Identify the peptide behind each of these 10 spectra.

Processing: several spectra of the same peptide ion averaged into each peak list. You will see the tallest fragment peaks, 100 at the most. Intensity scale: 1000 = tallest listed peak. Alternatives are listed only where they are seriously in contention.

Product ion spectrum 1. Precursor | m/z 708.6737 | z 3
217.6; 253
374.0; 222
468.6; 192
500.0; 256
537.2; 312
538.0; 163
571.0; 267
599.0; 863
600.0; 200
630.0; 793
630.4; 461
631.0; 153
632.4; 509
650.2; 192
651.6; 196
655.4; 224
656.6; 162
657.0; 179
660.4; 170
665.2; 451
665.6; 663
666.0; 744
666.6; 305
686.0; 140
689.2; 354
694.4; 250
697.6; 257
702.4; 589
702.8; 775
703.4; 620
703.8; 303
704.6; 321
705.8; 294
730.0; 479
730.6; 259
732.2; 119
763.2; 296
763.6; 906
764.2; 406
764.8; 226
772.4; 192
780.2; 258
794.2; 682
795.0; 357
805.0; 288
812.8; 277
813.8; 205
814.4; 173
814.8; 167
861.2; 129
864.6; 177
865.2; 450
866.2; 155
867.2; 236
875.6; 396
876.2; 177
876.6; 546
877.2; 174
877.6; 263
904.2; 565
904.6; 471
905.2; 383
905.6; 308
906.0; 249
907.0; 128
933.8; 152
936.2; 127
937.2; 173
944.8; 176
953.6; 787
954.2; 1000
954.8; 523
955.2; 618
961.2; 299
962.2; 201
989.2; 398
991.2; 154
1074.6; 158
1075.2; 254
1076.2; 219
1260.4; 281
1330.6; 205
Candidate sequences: {"Q(pyro)MEQVSQFLNAAEQYGVAK": "99%"}
Molecular formula: C93H142N24O31S; Intensity explained: 43%; Bonds covered: 14 of 18
Peak identities: y4 = 374.0, y5 = 537.2, y6 = 665.2, y7 = 794.2, y8 = 865.2, y9 = 936.2, y9(2+) = 468.6, y14(2+) = 763.6, y15(2+) = 812.8, y16(2+) = 876.6, b4 = 500.0, b5 = 599.0, b6 = 686.0, b8 = 961.2, b11(2+) = 630.0, b12 = 1330.6, b12(2+) = 666.0, b13(2+) = 730.0, b15(2+) = 875.6, b16(2+) = 904.2, b17(2+) = 954.2, b18(2+) = 989.2, b17-H2O(2+) = 944.8, precursor-H2O(3+) = 702.8, b5 M+1 = 600.0, y8 M+1 = 866.2, b8 M+1 = 962.2

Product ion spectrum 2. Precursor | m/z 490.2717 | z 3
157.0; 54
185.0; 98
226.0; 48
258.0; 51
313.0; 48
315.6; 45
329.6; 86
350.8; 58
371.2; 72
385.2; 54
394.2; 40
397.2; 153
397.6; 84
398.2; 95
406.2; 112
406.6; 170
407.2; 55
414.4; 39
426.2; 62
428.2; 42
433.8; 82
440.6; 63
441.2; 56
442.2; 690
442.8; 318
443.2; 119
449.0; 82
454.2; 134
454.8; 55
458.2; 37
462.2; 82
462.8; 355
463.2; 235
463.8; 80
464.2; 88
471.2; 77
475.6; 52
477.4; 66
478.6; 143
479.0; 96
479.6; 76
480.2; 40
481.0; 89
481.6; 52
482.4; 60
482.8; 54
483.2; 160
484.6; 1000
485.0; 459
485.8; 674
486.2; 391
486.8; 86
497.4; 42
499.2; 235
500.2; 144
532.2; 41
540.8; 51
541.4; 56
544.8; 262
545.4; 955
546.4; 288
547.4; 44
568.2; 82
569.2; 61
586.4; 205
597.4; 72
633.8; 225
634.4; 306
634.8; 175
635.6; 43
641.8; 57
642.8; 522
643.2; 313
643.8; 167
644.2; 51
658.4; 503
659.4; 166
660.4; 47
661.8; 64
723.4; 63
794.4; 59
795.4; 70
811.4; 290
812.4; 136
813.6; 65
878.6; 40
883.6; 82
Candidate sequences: {"ALADQSPQIGVLEK": "99%"}
Molecular formula: C64H109N17O22; Intensity explained: 44%; Bonds covered: 5 of 13
Peak identities: y5 = 545.4, y6 = 658.4, y8 = 883.6, y8(2+) = 442.2, y12(2+) = 642.8, b2 = 185.0, b5 = 499.2, b6 = 586.4, b8 = 811.4, b8(2+) = 406.6, b9(2+) = 462.8, b6-H2O = 568.2, b8-H2O(2+) = 397.2, precursor-H2O(3+) = 484.6, y5 M+1 = 546.4, y6 M+1 = 659.4, b8 M+1 = 812.4

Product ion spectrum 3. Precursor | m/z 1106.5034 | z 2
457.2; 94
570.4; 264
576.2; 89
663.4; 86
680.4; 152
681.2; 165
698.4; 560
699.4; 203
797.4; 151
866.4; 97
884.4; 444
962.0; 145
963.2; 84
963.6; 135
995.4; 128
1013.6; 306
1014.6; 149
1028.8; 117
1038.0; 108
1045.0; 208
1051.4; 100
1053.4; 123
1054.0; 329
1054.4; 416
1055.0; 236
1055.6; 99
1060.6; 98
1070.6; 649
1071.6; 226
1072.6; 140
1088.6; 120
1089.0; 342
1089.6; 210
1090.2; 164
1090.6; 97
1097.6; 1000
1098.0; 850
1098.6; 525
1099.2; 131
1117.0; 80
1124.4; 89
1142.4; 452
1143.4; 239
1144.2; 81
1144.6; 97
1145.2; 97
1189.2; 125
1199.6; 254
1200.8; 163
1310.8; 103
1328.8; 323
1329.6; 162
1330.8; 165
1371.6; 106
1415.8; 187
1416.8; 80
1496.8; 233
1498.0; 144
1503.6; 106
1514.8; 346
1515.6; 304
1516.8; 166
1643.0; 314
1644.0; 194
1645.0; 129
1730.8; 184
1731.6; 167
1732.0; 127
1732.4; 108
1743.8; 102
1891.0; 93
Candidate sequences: {"AVTPLNLDM(ox)VEESVQTM(ox)DTS": "99%"}
Molecular formula: C90H150N22O38S2; Intensity explained: 52%; Bonds covered: 10 of 19
Peak identities: y5 = 570.4, y6 = 698.4, y7 = 797.4, y8 = 884.4, y9 = 1013.6, y10 = 1142.4, y13 = 1503.6, y15 = 1730.8, b10 = 1070.6, b11 = 1199.6, b12 = 1328.8, b13 = 1415.8, b14 = 1514.8, b15 = 1643.0, b16 = 1743.8, b17 = 1891.0, y6-H2O = 680.4, y8-H2O = 866.4, y9-H2O = 995.4, y12-NH3 = 1371.6, b12-H2O = 1310.8, b14-H2O = 1496.8, precursor-H2O(2+) = 1097.6, y6 M+1 = 699.4, y9 M+1 = 1014.6, b10 M+1 = 1071.6, y10 M+1 = 1143.4, b13 M+1 = 1416.8, b14-H2O M+1 = 1498.0, b15 M+1 = 1644.0

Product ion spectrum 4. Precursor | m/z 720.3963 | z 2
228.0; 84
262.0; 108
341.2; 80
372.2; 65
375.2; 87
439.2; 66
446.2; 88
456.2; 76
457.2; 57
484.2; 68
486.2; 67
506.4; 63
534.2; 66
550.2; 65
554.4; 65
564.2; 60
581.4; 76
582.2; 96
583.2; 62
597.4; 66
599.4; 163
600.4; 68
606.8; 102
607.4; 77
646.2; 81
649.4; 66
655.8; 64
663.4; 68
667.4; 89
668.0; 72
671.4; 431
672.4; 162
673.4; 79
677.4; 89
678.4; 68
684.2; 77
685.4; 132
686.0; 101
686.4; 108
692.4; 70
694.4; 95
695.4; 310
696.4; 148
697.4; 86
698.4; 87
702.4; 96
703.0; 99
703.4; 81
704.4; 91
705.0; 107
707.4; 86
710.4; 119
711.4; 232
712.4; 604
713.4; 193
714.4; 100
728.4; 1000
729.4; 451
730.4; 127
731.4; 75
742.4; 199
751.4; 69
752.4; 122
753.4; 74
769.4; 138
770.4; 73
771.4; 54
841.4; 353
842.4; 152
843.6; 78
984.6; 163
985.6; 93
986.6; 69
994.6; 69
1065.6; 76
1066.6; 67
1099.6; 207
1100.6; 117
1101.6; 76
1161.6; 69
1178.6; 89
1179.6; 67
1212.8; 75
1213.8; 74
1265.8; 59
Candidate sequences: {"LNIEEIGPQALSR": "99%"}
Molecular formula: C62H106N18O21; Intensity explained: 59%; Bonds covered: 9 of 12
Peak identities: y3 = 375.2, y4 = 446.2, y6 = 671.4, y7 = 728.4, y8 = 841.4, y10 = 1099.6, y11 = 1212.8, y11(2+) = 606.8, b2 = 228.0, b3 = 341.2, b5 = 599.4, b6 = 712.4, b7 = 769.4, b9 = 994.6, b10 = 1065.6, b11 = 1178.6, b12 = 1265.8, y7-H2O = 710.4, b5-H2O = 581.4, b5-NH3 = 582.2, b6-H2O = 694.4, b6-NH3 = 695.4, b7-H2O = 751.4, b7-NH3 = 752.4, b11-NH3 = 1161.6, b5 M+1 = 600.4, y6 M+1 = 672.4, b6-NH3 M+1 = 696.4, b6 M+1 = 713.4, y7 M+1 = 729.4, b7-NH3 M+1 = 753.4, b7 M+1 = 770.4, y8 M+1 = 842.4, y10 M+1 = 1100.6, b11 M+1 = 1179.6

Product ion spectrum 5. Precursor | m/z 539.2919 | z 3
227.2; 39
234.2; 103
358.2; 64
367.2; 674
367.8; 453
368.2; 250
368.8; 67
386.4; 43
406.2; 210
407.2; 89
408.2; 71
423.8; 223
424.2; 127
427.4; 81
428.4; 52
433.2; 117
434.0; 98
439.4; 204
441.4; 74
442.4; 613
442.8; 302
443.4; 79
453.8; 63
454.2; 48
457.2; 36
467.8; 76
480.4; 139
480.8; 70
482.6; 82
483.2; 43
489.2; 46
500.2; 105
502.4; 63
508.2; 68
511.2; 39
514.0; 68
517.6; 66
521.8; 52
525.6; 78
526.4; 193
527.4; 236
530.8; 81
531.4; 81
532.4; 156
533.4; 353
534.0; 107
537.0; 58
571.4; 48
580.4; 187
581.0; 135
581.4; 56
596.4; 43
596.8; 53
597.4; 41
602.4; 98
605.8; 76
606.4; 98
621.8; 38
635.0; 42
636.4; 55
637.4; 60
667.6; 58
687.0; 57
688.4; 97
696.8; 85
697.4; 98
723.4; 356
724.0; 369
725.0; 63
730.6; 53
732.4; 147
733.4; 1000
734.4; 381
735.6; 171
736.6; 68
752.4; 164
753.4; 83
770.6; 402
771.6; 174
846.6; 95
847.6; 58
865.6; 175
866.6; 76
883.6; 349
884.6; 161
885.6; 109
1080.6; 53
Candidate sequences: {"EDVLSLLLPVMGDSK": "99%"}
Molecular formula: C71H122N16O24S; Intensity explained: 47%; Bonds covered: 7 of 14
Peak identities: y2 = 234.2, y4 = 406.2, y6 = 636.4, y7 = 733.4, y7(2+) = 367.2, y8 = 846.6, y8(2+) = 423.8, y9(2+) = 480.4, y11(2+) = 580.4, b4 = 457.2, b7 = 770.6, b8 = 883.6, b8(2+) = 442.4, b2-H2O = 227.2, b5-H2O = 526.4, b8-H2O = 865.6, b10-H2O(2+) = 531.4, precursor-H2O(3+) = 533.4, y7 M+1 = 734.4, b7 M+1 = 771.6, y8 M+1 = 847.6, b8-H2O M+1 = 866.6, b8 M+1 = 884.6

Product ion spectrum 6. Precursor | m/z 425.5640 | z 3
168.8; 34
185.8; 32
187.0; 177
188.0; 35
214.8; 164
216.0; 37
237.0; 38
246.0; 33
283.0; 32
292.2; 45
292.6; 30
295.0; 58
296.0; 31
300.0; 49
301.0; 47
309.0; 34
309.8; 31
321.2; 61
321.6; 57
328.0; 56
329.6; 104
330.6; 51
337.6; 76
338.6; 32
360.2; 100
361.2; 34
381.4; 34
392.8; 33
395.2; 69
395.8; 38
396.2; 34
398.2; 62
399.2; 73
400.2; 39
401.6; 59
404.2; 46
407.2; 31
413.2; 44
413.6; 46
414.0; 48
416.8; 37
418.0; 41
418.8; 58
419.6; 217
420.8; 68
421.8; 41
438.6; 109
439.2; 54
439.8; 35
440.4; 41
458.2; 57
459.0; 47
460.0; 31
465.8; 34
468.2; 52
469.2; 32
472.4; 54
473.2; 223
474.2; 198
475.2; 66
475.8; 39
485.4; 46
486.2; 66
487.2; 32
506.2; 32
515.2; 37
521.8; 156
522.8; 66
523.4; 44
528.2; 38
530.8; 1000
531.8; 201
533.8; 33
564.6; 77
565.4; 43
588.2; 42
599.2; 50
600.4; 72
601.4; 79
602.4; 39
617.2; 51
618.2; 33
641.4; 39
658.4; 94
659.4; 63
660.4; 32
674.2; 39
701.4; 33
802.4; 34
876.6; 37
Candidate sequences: {"DVLASMGQLNVK": "99%"}
Molecular formula: C54H95N15O18S; Intensity explained: 41%; Bonds covered: 7 of 11; Taxon: Danio rerio
Peak identities: y3 = 360.2, y4 = 473.2, y5 = 601.4, y6 = 658.4, y6(2+) = 329.6, y8(2+) = 438.6, y10(2+) = 530.8, b4 = 399.2, b5 = 486.2, b6 = 617.2, b7 = 674.2, b8 = 802.4, y10-H2O(2+) = 521.8, a2 = 187.0, precursor-H2O(3+) = 419.6, y3 M+1 = 361.2, y5 M+1 = 602.4

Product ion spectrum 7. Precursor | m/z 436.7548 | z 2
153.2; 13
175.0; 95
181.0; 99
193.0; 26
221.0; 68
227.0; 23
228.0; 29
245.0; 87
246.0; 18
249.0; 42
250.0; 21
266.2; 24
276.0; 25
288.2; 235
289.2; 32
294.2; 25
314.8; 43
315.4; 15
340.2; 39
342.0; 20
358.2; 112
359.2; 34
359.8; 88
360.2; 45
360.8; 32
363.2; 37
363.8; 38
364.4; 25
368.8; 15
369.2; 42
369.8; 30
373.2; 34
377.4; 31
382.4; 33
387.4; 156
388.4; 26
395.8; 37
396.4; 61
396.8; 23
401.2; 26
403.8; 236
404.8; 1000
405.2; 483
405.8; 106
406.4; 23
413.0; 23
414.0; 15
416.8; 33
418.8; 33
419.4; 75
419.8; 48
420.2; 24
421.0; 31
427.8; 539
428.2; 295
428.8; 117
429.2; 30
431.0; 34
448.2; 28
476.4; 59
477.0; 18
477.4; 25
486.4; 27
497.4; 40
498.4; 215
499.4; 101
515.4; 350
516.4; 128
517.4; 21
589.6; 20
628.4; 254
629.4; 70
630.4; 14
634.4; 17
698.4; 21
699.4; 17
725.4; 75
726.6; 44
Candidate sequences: {"M(ox)PIQVIR": "99%"}
Molecular formula: C38H69N11O10S; Intensity explained: 35%; Bonds covered: 6 of 6; Taxon: Danio rerio
Peak identities: y1 = 175.0, y2 = 288.2, y3 = 387.4, y4 = 515.4, y5 = 628.4, y6 = 725.4, b2 = 245.0, b3 = 358.2, b6 = 698.4, b2-H2O = 227.0, b3-H2O = 340.2, precursor-H2O(2+) = 427.8, b3 M+1 = 359.2, y3 M+1 = 388.4, y4 M+1 = 516.4, y5 M+1 = 629.4, y6 M+1 = 726.6

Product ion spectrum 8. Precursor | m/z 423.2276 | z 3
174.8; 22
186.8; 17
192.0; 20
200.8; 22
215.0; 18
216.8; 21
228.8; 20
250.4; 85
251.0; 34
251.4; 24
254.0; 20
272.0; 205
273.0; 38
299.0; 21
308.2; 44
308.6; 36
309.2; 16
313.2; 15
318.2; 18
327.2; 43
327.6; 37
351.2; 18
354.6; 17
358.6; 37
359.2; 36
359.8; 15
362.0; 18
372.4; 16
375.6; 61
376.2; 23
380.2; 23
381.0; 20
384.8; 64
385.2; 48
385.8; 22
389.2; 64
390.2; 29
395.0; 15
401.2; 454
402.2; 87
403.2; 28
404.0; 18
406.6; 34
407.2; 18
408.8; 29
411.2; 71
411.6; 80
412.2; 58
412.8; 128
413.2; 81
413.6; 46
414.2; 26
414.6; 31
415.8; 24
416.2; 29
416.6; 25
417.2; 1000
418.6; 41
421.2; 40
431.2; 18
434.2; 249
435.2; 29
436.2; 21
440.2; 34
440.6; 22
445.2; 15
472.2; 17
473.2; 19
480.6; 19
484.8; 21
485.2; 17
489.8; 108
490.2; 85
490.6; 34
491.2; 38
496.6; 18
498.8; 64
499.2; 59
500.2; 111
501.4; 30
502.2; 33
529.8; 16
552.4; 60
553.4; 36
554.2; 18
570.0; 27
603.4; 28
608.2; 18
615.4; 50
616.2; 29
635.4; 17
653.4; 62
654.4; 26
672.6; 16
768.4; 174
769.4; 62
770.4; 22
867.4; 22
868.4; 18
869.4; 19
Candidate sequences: {"KFIYTDVEPR": "99%"}
Molecular formula: C59H90N14O17; Intensity explained: 51%; Bonds covered: 6 of 9
Peak identities: y2 = 272.0, y3 = 401.2, y4 = 500.2, y5 = 615.4, b3 = 389.2, b4 = 552.4, b5 = 653.4, b6 = 768.4, b7 = 867.4, b7(2+) = 434.2, b8-H2O(2+) = 489.8, precursor-H2O(3+) = 417.2, y3 M+1 = 402.2, y4 M+1 = 501.4, b5 M+1 = 654.4, b6 M+1 = 769.4

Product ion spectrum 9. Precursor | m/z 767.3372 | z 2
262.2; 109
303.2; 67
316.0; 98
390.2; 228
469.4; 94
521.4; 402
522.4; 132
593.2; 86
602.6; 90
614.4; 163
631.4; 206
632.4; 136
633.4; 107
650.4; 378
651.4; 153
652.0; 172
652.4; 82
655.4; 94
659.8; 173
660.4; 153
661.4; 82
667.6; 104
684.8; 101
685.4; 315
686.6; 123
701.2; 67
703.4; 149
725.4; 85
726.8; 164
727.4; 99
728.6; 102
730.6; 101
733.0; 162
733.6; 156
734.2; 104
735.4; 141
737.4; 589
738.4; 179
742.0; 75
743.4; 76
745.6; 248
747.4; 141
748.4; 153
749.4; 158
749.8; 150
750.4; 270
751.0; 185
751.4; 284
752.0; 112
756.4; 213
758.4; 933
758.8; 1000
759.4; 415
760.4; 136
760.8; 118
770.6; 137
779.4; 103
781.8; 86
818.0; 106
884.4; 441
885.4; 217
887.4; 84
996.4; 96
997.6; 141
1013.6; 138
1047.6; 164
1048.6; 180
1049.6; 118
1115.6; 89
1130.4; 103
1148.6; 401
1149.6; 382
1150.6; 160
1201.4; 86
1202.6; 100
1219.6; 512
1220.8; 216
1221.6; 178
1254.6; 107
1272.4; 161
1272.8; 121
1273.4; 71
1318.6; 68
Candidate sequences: {"NTVATYM(ox)SEMQSR": "99%"}
Molecular formula: C61H100N18O24S2; Intensity explained: 35%; Bonds covered: 9 of 12; Taxon: Danio rerio
Peak identities: y2 = 262.2, y3 = 390.2, y4 = 521.4, y6 = 737.4, y7 = 884.4, y8 = 1047.6, y9 = 1148.6, y10 = 1219.6, y11 = 1318.6, b9 = 1013.6, y10-NH3 = 1202.6, b5-H2O = 469.4, b7-H2O = 779.4, b11-H2O = 1254.6, y5 or b6 = 650.4, precursor-H2O(2+) = 758.8, y4 M+1 = 522.4, y6 M+1 = 738.4, y7 M+1 = 885.4

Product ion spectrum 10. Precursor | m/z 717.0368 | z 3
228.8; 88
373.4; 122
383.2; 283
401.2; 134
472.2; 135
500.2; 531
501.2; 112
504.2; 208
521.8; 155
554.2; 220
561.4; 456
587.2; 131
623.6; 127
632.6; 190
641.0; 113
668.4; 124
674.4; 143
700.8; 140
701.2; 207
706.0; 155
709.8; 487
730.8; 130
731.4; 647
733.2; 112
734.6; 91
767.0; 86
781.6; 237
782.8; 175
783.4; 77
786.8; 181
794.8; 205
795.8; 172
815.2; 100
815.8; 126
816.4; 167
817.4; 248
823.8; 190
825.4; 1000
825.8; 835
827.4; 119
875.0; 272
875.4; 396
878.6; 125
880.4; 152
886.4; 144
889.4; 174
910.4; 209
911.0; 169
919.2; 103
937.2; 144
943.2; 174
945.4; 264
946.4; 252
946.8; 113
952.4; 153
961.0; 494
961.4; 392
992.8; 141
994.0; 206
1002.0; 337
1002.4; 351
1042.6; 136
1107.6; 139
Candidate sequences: {"DITAVSNNAGVDNFGLGMLLK": "99%"}
Molecular formula: C93H153N25O31S; Intensity explained: 56%; Bonds covered: 18 of 20
Peak identities: y3 = 373.4, y4 = 504.2, y5 = 561.4, y6 = 674.4, y7 = 731.4, y8 = 878.6, y10 = 1107.6, y10(2+) = 554.2, y12(2+) = 632.6, y16(2+) = 825.4, y17(2+) = 875.4, y18(2+) = 910.4, y19(2+) = 961.0, b4 = 401.2, b5 = 500.2, b6 = 587.2, b7 = 701.2, b8 = 815.2, b9 = 886.4, b10 = 943.2, b11 = 1042.6, b11(2+) = 521.8, b14(2+) = 709.8, b16(2+) = 794.8, b19(2+) = 945.4, b20(2+) = 1002.4, b4-H2O = 383.2, b10(2+) or a5 = 472.2, b5 M+1 = 501.2

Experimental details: Source organism: Danio rerio. MS2 fragmentation method: CID. Fragment tolerance: 0.5 m/z.